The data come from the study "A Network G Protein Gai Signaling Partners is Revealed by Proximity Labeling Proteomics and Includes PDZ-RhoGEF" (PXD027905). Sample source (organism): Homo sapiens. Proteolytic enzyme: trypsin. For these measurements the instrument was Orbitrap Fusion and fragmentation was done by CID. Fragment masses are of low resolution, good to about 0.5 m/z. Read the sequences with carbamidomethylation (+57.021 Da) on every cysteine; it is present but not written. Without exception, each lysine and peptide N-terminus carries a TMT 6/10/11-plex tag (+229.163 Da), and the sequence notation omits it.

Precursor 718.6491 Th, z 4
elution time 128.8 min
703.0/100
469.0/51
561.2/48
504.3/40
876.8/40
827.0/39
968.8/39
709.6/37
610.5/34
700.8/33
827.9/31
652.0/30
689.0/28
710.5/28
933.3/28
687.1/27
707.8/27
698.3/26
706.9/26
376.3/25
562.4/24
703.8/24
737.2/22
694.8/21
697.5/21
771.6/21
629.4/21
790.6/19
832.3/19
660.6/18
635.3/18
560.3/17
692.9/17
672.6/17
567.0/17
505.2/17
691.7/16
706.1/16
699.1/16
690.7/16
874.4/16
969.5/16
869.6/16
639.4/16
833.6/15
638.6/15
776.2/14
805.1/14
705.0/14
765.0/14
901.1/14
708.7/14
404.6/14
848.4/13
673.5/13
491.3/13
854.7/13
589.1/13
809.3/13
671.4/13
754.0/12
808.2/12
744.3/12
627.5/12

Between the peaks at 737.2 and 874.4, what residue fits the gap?
The difference is 137.2, which corresponds to histidine (H), residue mass 137.1.

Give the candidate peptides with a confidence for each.
* LEAQHQALVTLWHQLHVDM[Oxidation]K - near certain, 99%

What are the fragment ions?
mz,ion
469.0,b6^2
561.2,b8^2
504.3,b7^2
876.8,y12^2
827.0,y11^2
968.8,y14^2
610.5,b9^2
652.0,b10-H2O^2
933.3,y13^2
376.3,y1
737.2,y4
874.4,y5
671.4,b4